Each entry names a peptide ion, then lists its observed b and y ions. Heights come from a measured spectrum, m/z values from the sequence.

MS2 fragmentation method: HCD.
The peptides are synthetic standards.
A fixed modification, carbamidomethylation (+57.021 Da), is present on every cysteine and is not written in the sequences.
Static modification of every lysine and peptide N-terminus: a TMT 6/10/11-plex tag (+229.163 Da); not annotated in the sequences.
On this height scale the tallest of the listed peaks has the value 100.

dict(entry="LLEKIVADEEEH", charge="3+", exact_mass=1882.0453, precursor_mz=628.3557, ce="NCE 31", peaks=[(156.077, 85, "y1"), (285.119, 19, "y2"), (343.254, 7, "b1"), (414.162, 4, "y3"), (456.338, 3, "b2"), (471.823, 5, "b4++"), (528.365, 11, "b5++"), (543.205, 9, "y4"), (577.899, 19, "b6++"), (585.381, 3, "b3"), (649.843, 2, "y9++"), (658.231, 1, "y5"), (670.931, 49, "b8++"), (729.269, 4, "y6"), (735.453, 24, "b9++"), (770.906, 4, "y11++"), (799.974, 63, "b10++"), (864.495, 100, "b11++")])

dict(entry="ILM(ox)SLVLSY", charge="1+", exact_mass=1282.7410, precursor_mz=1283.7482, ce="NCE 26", peaks=[(343.254, 8, "b1"), (456.338, 12, "b2"), (603.374, 12, "b3"), (690.406, 12, "b4"), (803.490, 46, "b5"), (902.558, 97, "b6"), (941.501, 3, "y8"), (1015.642, 100, "b7"), (1102.674, 57, "b8")])

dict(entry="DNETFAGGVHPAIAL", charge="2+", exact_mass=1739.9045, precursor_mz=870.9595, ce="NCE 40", peaks=[(132.102, 2, "y1"), (203.139, 9, "y2"), (316.223, 2, "y3"), (345.197, 18, "b1"), (459.240, 12, "b2"), (484.313, 4, "y5"), (588.283, 31, "b3"), (629.307, 15, "b10++"), (677.833, 8, "b11++"), (689.330, 41, "b4"), (713.352, 4, "b12++"), (836.399, 36, "b5"), (907.436, 25, "b6"), (964.457, 29, "b7"), (1021.479, 100, "b8"), (1120.547, 42, "b9"), (1257.606, 1, "b10")])

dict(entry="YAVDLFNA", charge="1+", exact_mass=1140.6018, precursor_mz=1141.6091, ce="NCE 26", peaks=[(351.166, 1, "y3"), (393.234, 18, "b1"), (464.271, 26, "b2"), (563.339, 39, "b3"), (678.366, 100, "b4"), (749.383, 2, "y7"), (791.450, 64, "b5"), (938.518, 52, "b6"), (1052.561, 28, "b7")])

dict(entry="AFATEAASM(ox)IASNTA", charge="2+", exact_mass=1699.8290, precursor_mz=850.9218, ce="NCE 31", peaks=[(191.103, 11, "y2"), (301.207, 13, "b1"), (448.276, 7, "b2"), (463.215, 6, "y5"), (519.313, 15, "b3"), (620.361, 17, "b4"), (749.403, 59, "b5"), (820.440, 68, "b6"), (891.477, 100, "b7"), (978.509, 55, "b8"), (1125.545, 49, "b9"), (1238.629, 34, "b10"), (1309.666, 26, "b11"), (1396.698, 15, "b12")])

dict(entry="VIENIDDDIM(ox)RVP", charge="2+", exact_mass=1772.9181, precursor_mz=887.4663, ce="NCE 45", peaks=[(116.071, 14, "y1"), (215.139, 9, "y2"), (329.239, 100, "b1"), (371.240, 18, "y3"), (442.323, 38, "b2"), (571.365, 32, "b3"), (685.408, 36, "b4"), (798.492, 5, "b5"), (913.519, 7, "b6"), (1028.546, 7, "b7"), (1143.573, 17, "b8")])

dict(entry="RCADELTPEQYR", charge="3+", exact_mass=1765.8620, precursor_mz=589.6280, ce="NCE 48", peaks=[(175.119, 30, "y1"), (193.639, 7, "b1++"), (273.655, 6, "b2++"), (309.173, 5, "b3++"), (338.182, 6, "y2"), (346.672, 3, "y5++"), (366.687, 100, "b4++"), (386.271, 6, "b1"), (431.208, 37, "b5++"), (466.241, 14, "y3"), (487.750, 6, "b6++"), (538.274, 3, "b7++"), (595.283, 9, "y4"), (617.339, 3, "b3"), (692.336, 19, "y5"), (715.351, 20, "b10++"), (732.366, 13, "b4"), (793.384, 3, "y6"), (861.409, 5, "b5"), (906.468, 2, "y7"), (1035.510, 1, "y8")])

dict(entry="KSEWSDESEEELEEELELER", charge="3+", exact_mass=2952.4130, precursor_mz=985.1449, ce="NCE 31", peaks=[(175.119, 17, "y1"), (402.255, 33, "b3++"), (417.246, 17, "y3"), (495.295, 25, "b4++"), (538.811, 17, "b5++"), (546.288, 17, "y4"), (596.324, 100, "b6++"), (659.372, 17, "y5"), (660.845, 50, "b7++"), (704.361, 25, "b8++"), (768.883, 58, "b9++"), (788.415, 25, "y6"), (833.404, 67, "b10++"), (897.925, 100, "b11++"), (917.457, 42, "y7"), (954.467, 58, "b12++"), (1018.989, 42, "b13++"), (1046.500, 42, "y8"), (1083.510, 17, "b14++"), (1148.031, 33, "b15++"), (1159.584, 42, "y9"), (1269.095, 17, "b17++"), (1288.627, 25, "y10"), (1390.158, 17, "b19++"), (1417.669, 25, "y11"), (1546.712, 17, "y12")])

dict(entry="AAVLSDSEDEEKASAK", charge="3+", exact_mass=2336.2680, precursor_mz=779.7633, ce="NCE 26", peaks=[(301.207, 20, "b1"), (372.244, 21, "b2"), (376.276, 12, "y1"), (447.313, 7, "y2"), (471.313, 27, "b3"), (481.824, 25, "y5++"), (534.345, 18, "y3"), (546.345, 28, "y6++"), (584.397, 25, "b4"), (605.382, 20, "y4"), (610.866, 100, "y7++"), (668.380, 16, "y8++"), (671.429, 5, "b5"), (776.417, 82, "y10++"), (786.456, 45, "b6"), (833.930, 11, "y11++"), (866.954, 18, "b12++"), (877.446, 42, "y12++"), (902.472, 15, "b13++"), (933.988, 50, "y13++"), (945.988, 6, "b14++"), (981.507, 12, "b15++"), (983.523, 29, "y14++"), (1002.531, 7, "b8"), (1019.041, 42, "y15++"), (1117.557, 39, "b9"), (1246.600, 7, "b10"), (1375.643, 11, "b11")])

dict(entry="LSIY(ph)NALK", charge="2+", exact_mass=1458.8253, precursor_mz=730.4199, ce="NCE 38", peaks=[(343.254, 95, "b1"), (376.276, 100, "y1"), (430.286, 60, "b2"), (489.360, 36, "y2"), (543.370, 29, "b3"), (560.397, 26, "y3"), (674.440, 23, "y4"), (786.400, 11, "b4"), (900.443, 20, "b5"), (917.469, 21, "y5"), (971.480, 26, "b6"), (1030.554, 13, "y6"), (1084.564, 19, "b7"), (1117.586, 34, "y7")])

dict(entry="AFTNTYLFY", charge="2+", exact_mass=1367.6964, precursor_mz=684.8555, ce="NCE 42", peaks=[(182.081, 12, "y1"), (301.207, 17, "b1"), (329.150, 11, "y2"), (448.276, 28, "b2"), (549.323, 27, "b3"), (663.366, 72, "b4"), (764.414, 100, "b5"), (927.477, 28, "b6"), (1040.561, 7, "b7")])

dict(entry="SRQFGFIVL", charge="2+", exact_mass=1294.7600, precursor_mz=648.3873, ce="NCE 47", peaks=[(132.102, 23, "y1"), (231.170, 21, "y2"), (317.202, 14, "b1"), (344.254, 20, "y3"), (374.719, 14, "b4++"), (403.230, 100, "b5++"), (473.303, 42, "b2"), (476.764, 65, "b6++"), (533.306, 9, "b7++"), (601.362, 6, "b3"), (748.430, 8, "b4"), (805.452, 63, "b5"), (952.520, 44, "b6"), (979.572, 2, "y8")])

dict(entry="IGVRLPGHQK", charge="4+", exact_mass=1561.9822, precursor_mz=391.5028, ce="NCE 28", peaks=[(252.671, 7, "y2++"), (321.200, 7, "y3++"), (328.226, 7, "b4++"), (343.254, 1, "b1"), (353.892, 17, "b8+++"), (376.276, 54, "y1"), (384.768, 4, "b5++"), (396.579, 21, "b9+++"), (398.237, 9, "y5++"), (400.276, 4, "b2"), (433.295, 4, "b6++"), (454.779, 3, "y6++"), (461.805, 100, "b7++"), (499.344, 2, "b3"), (504.334, 36, "y2"), (530.335, 59, "b8++"), (610.875, 3, "y9++")])

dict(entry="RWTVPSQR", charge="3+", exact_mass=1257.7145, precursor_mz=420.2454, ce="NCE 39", peaks=[(175.119, 56, "y1"), (193.639, 19, "b1++"), (244.135, 11, "y4++"), (286.679, 3, "b2++"), (303.178, 8, "y2"), (337.203, 20, "b3++"), (386.271, 13, "b1"), (386.737, 14, "b4++"), (390.210, 34, "y3"), (435.263, 7, "b5++"), (478.779, 5, "b6++"), (487.262, 100, "y4"), (542.809, 2, "b7++"), (572.351, 3, "b2"), (586.331, 11, "y5"), (673.398, 7, "b3"), (687.378, 9, "y6"), (772.467, 5, "b4"), (873.458, 9, "y7")])